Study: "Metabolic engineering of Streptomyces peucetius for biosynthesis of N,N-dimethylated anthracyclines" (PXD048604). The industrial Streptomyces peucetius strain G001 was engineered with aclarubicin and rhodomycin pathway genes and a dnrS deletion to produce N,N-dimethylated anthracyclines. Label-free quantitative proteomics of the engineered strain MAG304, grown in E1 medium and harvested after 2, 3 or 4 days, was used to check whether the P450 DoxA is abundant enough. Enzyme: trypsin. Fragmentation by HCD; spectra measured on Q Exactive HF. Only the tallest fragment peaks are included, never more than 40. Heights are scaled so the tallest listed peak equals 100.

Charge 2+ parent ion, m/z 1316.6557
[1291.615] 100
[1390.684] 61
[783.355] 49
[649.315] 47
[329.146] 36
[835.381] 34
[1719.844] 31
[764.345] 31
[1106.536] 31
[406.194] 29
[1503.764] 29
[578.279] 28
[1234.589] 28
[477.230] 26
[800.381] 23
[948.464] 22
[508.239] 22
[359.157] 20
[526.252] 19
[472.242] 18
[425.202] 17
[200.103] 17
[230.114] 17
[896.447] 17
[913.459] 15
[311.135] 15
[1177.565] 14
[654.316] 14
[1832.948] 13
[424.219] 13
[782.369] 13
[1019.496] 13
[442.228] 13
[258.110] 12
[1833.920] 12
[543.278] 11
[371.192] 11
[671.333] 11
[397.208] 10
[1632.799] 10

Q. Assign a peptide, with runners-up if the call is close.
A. QAEITQEISEIVGGASALADATAGSDK (confidence 99%)

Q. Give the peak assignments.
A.
mz,ion
1291.62,y15
1390.68,y16
783.36,b7-17
649.32,y7
329.15,b3
835.38,y9
1719.84,y19
764.35,y8
1106.54,y12
406.19,y4
1503.76,y17
578.28,y6
1234.59,y14
477.23,y5
800.38,b7
948.46,y10
359.16,internal TQE
526.25,b5-17
472.24,internal EITQ
425.20,b4-17
200.10,b2
230.11,internal TQ
896.45,b8-17
913.46,b8
311.14,b3-18
1177.57,y13
654.32,b6-17
424.22,b4-18
782.37,b7-18
1019.50,y11
442.23,b4
258.11,internal QE
543.28,b5
371.19,internal QEI
671.33,b6
1632.80,y18

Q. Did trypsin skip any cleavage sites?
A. None.